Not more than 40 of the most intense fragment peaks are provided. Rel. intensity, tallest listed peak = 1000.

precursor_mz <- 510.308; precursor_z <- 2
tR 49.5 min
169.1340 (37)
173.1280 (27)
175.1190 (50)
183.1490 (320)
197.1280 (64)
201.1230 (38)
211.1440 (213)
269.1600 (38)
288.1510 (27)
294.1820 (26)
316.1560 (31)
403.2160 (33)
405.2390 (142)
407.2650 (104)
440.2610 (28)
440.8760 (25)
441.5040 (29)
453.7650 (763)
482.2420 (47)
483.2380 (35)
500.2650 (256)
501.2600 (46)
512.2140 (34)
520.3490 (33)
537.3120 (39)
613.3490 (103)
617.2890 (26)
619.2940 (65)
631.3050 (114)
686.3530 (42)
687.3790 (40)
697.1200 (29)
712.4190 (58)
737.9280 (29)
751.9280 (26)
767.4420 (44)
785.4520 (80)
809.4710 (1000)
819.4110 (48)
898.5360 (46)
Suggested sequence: LPPVLPPMR - very strong, 99%
PTMs: none | Monoisotopic mass: 1018.5998 Da | Backbone bonds with an ion: 7 of 8 | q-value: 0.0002 | Organism: Toxoplasma gondii
Peak identities: 169.1340 int(PV-CO) | 175.1190 y1 | 183.1490 a2 | 197.1280 int(PV) | 211.1440 b2 | 288.1510 y2-H2O | 294.1820 int(PPV) | 403.2160 y3 | 405.2390 y7 2+ | 407.2650 b4 | 453.7650 y8 2+ | 483.2380 y4-NH3 | 500.2650 y4 | 520.3490 b5 | 613.3490 y5 | 712.4190 y6 | 809.4710 y7

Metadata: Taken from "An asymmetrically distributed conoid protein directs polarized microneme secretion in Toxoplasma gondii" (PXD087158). Sample species: Toxoplasma gondii ME49. Proximity-labelling proteomics in Toxoplasma gondii to map protein neighbourhoods of the inner conoid. CF5-TurboID samples were compared with cytosolic TurboID controls, and N- and C-terminal ICAT TurboID fusions were compared with matching controls, with two to three biological replicates each. The sample: extract: streptavidin enrichment of biotinylated proteins, in-gel tryptic digest. The digest was prepared with trypsin.